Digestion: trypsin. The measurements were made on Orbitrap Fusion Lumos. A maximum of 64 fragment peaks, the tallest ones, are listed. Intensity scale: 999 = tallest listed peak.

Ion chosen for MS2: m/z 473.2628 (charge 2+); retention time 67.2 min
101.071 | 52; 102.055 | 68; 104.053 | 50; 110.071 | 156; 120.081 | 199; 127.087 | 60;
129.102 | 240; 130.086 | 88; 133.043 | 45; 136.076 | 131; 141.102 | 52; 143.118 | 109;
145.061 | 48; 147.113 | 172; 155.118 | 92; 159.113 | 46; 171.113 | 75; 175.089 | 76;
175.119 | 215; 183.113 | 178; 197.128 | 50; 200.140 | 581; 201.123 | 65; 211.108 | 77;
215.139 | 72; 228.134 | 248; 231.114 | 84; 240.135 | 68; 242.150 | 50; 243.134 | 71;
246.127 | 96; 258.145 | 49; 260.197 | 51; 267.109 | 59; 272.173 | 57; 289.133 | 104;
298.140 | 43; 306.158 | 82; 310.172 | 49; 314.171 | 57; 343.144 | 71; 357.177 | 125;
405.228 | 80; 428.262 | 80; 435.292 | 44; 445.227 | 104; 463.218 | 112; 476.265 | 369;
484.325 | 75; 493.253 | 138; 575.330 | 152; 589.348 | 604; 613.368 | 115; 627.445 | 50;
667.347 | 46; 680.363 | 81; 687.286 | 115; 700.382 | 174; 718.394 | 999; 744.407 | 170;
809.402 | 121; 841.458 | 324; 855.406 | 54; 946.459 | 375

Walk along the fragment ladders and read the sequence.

Given a precursor m/z of 473.2628 and a charge of 2+, the neutral mass equals 944.511 Da.

Reading the y ions from the C-terminus, with water plus a proton (19.018) as the start:
y1 175.119: +156.101 = R
y2 306.158: +131.039 = M
y3 405.228: +99.070 = V
y4 476.265: +71.037 = A
y5 589.348: +113.083 = L/I
y6 718.394: +129.046 = E
Intact peptide (MH+) less the final y ion: 227.12 = a gap consistent with A + R, or L/I + N, or Q + V

b ions: N-terminus first, starting mass one proton (1.007):
b2 228.134: +227.127 = a gap consistent with A + R, or L/I + N, or Q + V
b3 357.177: +129.043 = E

What the steps support is [gap 227.127]ELAVMR; they leave the rest open. I and L are not distinguished.

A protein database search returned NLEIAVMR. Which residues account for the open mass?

227.127 Da is NL, whose residues add up to 227.127.
The peptide's calculated mass is 944.511 Da.

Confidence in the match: high
Peak annotations: imm. E = 102.06; imm. M = 104.05; int(AV-CO) = 143.12; int(AV) = 171.11; y1 = 175.12; a2 = 200.14; b2-NH3 = 211.11; int(LE-CO) = 215.14; b2 = 228.13; int(VM) = 231.11; int(LE) = 243.13; y2-NH3 = 289.13; y2 = 306.16; int(EIA) = 314.17; b3 = 357.18; y3 = 405.23; y4 = 476.27; y5 = 589.35; y6-H2O = 700.38; y6 = 718.39